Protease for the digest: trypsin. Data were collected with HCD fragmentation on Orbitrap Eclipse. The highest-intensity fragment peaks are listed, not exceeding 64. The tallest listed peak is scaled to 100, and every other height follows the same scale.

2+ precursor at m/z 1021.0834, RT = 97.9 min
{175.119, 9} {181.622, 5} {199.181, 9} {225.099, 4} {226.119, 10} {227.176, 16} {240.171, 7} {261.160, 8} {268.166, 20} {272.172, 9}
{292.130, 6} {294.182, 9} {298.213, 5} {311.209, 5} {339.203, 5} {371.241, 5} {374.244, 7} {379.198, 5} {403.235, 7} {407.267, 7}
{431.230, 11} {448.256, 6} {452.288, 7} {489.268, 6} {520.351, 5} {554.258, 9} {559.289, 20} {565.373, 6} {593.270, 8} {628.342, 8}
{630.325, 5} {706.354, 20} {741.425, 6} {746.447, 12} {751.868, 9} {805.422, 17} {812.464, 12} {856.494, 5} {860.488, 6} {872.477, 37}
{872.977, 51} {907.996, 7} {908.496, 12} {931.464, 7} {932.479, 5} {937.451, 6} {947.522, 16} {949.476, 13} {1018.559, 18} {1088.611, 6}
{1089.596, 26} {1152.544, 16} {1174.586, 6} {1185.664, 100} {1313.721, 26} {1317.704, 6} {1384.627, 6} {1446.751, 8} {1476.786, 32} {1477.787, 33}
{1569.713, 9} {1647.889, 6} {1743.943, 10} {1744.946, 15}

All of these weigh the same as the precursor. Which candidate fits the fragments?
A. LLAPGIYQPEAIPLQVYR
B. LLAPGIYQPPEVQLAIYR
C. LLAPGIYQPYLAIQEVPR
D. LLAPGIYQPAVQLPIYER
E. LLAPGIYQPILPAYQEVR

C, that is, LLAPGIYQPYLAIQEVPR.

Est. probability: 0.99
Identified fragments: 175.119 (y1), 272.172 (y2), 371.241 (y3), 628.342 (y5), 741.425 (y6), 812.464 (y7), 1088.611 (y9), 1185.664 (y10), 1313.721 (y11), 1476.786 (y12), 1743.943 (y15), 872.477 (y15^2), 907.996 (y16^2), 227.176 (b2), 298.213 (b3), 452.288 (b5), 565.373 (b6), 856.494 (b8), 199.181 (a2), 226.119 (APG internal), 268.166 (PGI internal), 339.203 (LAPG internal), 431.230 (PGIY internal), 559.289 (PGIYQ internal), 872.977 (y15^2+i), 908.496 (y16^2+i), 1477.787 (y12+i), 1744.946 (y15+i)